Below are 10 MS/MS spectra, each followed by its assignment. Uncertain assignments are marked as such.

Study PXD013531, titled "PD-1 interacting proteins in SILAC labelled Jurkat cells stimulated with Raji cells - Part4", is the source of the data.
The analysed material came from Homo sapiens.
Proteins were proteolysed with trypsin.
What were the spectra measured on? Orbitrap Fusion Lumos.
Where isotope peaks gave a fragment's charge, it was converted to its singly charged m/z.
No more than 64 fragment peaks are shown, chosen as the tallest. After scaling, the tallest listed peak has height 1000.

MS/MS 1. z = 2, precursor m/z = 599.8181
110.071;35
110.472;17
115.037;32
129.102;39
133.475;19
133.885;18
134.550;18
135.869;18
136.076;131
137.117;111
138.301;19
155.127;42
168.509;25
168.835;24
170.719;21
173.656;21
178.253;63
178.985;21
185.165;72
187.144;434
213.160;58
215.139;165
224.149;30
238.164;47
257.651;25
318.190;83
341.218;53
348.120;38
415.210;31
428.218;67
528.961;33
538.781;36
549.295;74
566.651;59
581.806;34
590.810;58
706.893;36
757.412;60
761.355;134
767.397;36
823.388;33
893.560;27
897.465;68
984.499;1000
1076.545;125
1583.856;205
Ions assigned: 155.127 [y1] | 318.190 [y2] | 761.355 [y6] | 897.465 [y7] | 984.499 [y8] | 549.295 [y9²⁺] | 215.139 [b2] | 767.397 [b7] | 137.117 [y1-H2O] | 415.210 [y3-NH3] | 187.144 [a2] | 590.810 [prec-H2O²⁺] | 224.149 [int. SK(+8)] | 136.076 [immonium Y]
Suggested sequence: TLSK(+8)DDVNYK(+8) (confident)
Molecular formula: C39[13C]12H83N9[15N]4O19
Theoretical neutral mass: 1197.6212 Da
Organism: Homo sapiens
Neutral mass: 1197.622 Da

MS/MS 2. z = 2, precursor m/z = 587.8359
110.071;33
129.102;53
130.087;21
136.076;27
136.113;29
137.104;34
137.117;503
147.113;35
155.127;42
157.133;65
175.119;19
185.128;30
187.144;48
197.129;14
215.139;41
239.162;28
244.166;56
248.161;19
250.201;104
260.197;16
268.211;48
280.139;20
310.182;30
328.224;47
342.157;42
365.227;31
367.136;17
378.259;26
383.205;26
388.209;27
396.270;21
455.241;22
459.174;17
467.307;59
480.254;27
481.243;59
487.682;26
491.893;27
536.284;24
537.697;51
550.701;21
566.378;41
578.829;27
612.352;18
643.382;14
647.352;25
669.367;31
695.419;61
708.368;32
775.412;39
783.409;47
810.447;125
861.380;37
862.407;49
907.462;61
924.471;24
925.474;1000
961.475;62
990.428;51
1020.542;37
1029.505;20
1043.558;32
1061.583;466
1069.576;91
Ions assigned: 155.127 [y1] | 268.211 [y2] | 396.270 [y3] | 467.307 [y4] | 566.378 [y5] | 695.419 [y6] | 810.447 [y7] | 925.474 [y8] | 1061.583 [y9] | 250.201 [b2] | 365.227 [b3] | 480.254 [b4] | 708.368 [b6] | 907.462 [b8] | 1020.542 [b9] | 137.117 [y1-H2O] | 378.259 [y3-H2O] | 578.829 [prec-H2O²⁺] | 459.174 [int. DDEV]
Suggested sequence: LK(+8)DDEVAQLK(+8) (confident)
Molecular formula: C38[13C]12H87N9[15N]4O18
Theoretical neutral mass: 1173.6576 Da
Organism: Homo sapiens
Neutral mass: 1173.657 Da

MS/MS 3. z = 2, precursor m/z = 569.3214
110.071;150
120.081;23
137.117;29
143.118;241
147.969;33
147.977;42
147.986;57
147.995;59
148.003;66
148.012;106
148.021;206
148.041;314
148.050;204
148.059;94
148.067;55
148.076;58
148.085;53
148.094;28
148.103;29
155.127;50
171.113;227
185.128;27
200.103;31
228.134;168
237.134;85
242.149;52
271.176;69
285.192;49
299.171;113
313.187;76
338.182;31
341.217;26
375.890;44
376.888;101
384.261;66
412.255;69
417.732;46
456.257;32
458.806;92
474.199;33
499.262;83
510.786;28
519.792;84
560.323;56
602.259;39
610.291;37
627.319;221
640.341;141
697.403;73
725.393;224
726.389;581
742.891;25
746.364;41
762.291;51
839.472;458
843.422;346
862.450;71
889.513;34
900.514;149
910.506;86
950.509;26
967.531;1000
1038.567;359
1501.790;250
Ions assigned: 155.127 [y1] | 499.262 [y4] | 627.319 [y5] | 726.389 [y6] | 839.472 [y7] | 910.506 [y8] | 967.531 [y9] | 1038.567 [y10] | 519.792 [y10²⁺] | 171.113 [b2] | 228.134 [b3] | 299.171 [b4] | 412.255 [b5] | 137.117 [y1-H2O] | 610.291 [y5-NH3] | 950.509 [y9-NH3] | 510.786 [y10-H2O²⁺] | 143.118 [a2] | 271.176 [a4] | 384.261 [a5] | 185.128 [int. AL] | 200.103 [int. AGA] | 242.149 [int. GAL] | 313.187 [int. AGAL] | 341.217 [int. LVQ]
Suggested sequence: VAGALVQNTEK(+8) (confident)
Molecular formula: C42[13C]6H84N12[15N]2O17
Theoretical neutral mass: 1136.6281 Da
Organism: Homo sapiens
Neutral mass: 1136.628 Da

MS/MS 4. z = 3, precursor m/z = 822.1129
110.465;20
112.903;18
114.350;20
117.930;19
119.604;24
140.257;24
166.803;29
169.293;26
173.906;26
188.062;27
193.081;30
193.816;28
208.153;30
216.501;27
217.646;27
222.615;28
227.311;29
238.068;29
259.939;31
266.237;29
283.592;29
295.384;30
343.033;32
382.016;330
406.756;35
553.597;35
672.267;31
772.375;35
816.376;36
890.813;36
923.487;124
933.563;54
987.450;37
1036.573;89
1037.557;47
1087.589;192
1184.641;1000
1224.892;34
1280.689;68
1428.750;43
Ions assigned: 1087.589 [y11] | 1184.641 [y12] | 1428.750 [y14] | 923.487 [b9] | 1036.573 [b10] | 1280.689 [b12]
Suggested sequence: LPQTPLDTGIPFPPVFSTSSAGVK(+8) (possible)
Neutral mass: 2463.317 Da

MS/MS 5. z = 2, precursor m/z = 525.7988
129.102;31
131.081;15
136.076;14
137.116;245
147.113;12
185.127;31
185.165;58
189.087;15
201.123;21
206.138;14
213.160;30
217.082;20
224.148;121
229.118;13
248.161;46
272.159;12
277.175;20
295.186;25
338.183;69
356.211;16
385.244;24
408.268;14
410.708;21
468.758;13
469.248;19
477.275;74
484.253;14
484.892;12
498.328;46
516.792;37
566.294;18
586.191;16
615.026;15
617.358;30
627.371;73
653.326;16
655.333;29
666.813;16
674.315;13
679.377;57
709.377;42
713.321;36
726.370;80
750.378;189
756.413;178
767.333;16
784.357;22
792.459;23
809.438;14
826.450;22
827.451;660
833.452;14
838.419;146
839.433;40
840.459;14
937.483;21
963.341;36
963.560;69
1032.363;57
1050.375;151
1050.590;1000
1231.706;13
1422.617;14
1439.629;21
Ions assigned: 185.127 [y1] | 272.159 [y2] | 385.244 [y3] | 498.328 [y4] | 627.371 [y5] | 756.413 [y6] | 827.451 [y7] | 963.560 [y8] | 224.148 [b2] | 295.186 [b3] | 809.438 [y7-H2O] | 206.138 [b2-H2O] | 277.175 [b3-H2O] | 516.792 [prec-H2O²⁺] | 1050.590 [prec]
Suggested sequence: SK(+8)AEELLSR(+10) (confident)
Molecular formula: C31[13C]12H77N7[15N]6O16
Theoretical neutral mass: 1049.5836 Da
Organism: Homo sapiens
Neutral mass: 1049.583 Da

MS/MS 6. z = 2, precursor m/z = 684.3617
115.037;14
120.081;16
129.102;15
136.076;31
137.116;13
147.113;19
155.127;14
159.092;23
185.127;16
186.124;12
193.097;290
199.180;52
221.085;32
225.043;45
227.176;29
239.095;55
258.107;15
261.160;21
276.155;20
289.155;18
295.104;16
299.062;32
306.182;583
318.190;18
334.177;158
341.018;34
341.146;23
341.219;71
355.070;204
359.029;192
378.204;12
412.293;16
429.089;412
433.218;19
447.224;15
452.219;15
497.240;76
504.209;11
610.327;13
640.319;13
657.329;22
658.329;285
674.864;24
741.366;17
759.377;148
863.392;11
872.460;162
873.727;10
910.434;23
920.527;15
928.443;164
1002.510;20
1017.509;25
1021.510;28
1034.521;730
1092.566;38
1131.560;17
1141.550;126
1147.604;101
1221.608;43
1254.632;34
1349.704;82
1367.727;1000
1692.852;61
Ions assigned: 147.113 [y1] | 276.155 [y2] | 928.443 [y7] | 1141.550 [y9] | 1254.632 [y10] | 227.176 [b2] | 341.219 [b3] | 1092.566 [b9] | 1221.608 [b10] | 129.102 [y1-H2O] | 910.434 [y7-H2O] | 199.180 [a2] | 1367.727 [prec] | 136.076 [immonium Y]
Suggested sequence: ILNVPQELYEK plus a sodium ion in place of a proton (+21.982 Da), site not determined (possible)
Neutral mass: 1366.709 Da

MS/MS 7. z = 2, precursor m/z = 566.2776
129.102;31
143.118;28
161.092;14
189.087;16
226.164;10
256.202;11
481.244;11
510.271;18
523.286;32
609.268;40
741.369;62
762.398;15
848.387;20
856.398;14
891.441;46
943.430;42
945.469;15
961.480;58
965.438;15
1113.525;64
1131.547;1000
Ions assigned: 609.268 [y4] | 965.438 [y8] | 523.286 [b5] | 1131.547 [prec]
Suggested sequence: R(+10)AAVDTYC(cam)R(+10) (possible)
Neutral mass: 1130.541 Da

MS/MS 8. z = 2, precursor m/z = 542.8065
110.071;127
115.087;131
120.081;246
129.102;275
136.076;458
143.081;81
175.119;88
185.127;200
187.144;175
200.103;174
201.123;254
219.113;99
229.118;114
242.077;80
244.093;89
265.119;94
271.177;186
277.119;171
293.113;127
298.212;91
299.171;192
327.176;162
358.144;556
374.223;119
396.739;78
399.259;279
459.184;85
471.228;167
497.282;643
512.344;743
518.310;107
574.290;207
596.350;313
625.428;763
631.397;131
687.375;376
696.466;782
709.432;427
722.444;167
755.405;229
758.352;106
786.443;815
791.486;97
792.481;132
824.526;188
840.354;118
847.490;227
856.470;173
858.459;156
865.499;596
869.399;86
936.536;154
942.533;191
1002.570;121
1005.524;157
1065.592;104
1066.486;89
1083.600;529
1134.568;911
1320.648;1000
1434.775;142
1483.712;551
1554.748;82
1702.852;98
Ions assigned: 185.127 [y1] | 298.212 [y2] | 574.290 [y4] | 687.375 [y5] | 786.443 [y6] | 942.533 [y8] | 143.081 [b2] | 200.103 [b3] | 299.171 [b4] | 722.444 [y6-CH4SO] | 115.087 [a2] | 271.177 [a4]
Suggested sequence: AAGVVLEM(ox)IR(+10) (probable)
Molecular formula: C40[13C]6H83N9[15N]4O14S
Theoretical neutral mass: 1083.5986 Da
Organism: Homo sapiens
Neutral mass: 1083.598 Da

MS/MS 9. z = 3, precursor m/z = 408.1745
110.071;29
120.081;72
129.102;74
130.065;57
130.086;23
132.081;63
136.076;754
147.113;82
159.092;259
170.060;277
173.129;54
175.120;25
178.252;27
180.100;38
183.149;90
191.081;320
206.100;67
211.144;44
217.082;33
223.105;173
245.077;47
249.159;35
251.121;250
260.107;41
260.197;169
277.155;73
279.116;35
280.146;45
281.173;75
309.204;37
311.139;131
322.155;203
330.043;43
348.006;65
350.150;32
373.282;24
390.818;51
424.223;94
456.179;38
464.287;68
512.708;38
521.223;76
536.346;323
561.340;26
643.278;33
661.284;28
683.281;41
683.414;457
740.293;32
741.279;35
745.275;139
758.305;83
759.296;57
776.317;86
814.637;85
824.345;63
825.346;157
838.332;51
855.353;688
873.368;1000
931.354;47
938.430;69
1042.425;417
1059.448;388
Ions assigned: 147.113 [y1] | 260.197 [y2] | 661.284 [y5] | 776.317 [y6] | 873.368 [y7] | 1059.448 [y8] | 350.150 [b2] | 129.102 [y1-H2O] | 130.086 [y1-NH3] | 643.278 [y5-H2O] | 758.305 [y6-H2O] | 855.353 [y7-H2O] | 1042.425 [y8-NH3] | 521.223 [y8-H2O²⁺] | 322.155 [a2] | 136.076 [immonium Y] | 159.092 [immonium W]
Suggested sequence: YWPDEYALK and a calcium ion in place of two protons (+37.947 Da), position not fixed by the fragments (probable)
Organism: Homo sapiens
Neutral mass: 1221.502 Da

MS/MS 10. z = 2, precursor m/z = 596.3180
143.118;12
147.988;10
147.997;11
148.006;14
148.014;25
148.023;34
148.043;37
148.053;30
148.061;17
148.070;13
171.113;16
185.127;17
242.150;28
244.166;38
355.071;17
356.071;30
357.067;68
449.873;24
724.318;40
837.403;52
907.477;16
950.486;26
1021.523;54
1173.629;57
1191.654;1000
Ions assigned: 185.127 [y1] | 724.318 [y5] | 837.403 [y6] | 950.486 [y7] | 1021.523 [y8] | 171.113 [b2] | 242.150 [b3] | 143.118 [a2]
Suggested sequence: AVAILC(cam)NHQR(+10) (probable)
Molecular formula: C43[13C]6H84N14[15N]4O14S
Theoretical neutral mass: 1190.6218 Da
Organism: Homo sapiens
Neutral mass: 1190.621 Da